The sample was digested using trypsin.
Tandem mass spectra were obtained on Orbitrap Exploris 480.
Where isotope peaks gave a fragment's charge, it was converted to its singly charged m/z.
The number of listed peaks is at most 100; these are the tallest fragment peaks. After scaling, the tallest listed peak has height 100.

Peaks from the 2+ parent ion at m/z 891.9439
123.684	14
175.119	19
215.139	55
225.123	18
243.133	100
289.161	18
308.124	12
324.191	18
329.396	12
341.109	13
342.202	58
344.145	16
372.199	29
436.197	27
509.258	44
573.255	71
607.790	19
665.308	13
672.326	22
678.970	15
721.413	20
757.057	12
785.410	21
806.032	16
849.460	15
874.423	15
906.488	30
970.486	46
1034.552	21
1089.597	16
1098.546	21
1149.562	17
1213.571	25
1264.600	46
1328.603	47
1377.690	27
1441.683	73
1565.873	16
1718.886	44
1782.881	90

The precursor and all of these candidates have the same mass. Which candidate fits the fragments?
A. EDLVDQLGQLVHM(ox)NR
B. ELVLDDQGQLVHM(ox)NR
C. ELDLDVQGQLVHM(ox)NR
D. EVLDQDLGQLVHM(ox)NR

B

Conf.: 0.99
What each peak is:
y1 175.119
a2 215.139
b2-H2O 225.123
b2 243.133
y2 289.161
b3-H2O 324.191
b3 342.202
internal LDD 344.145
y3-CH4SO 372.199
y3 436.197
y4-CH4SO 509.258
y4 573.255
y5 672.326
y6-CH4SO 721.413
y6 785.410
y8-CH4SO 906.488
y8 970.486
y9-CH4SO 1034.552
y9 1098.546
y10 1213.571
y11-CH4SO 1264.600
y11 1328.603
y12-CH4SO 1377.690
y12 1441.683
prec 1782.881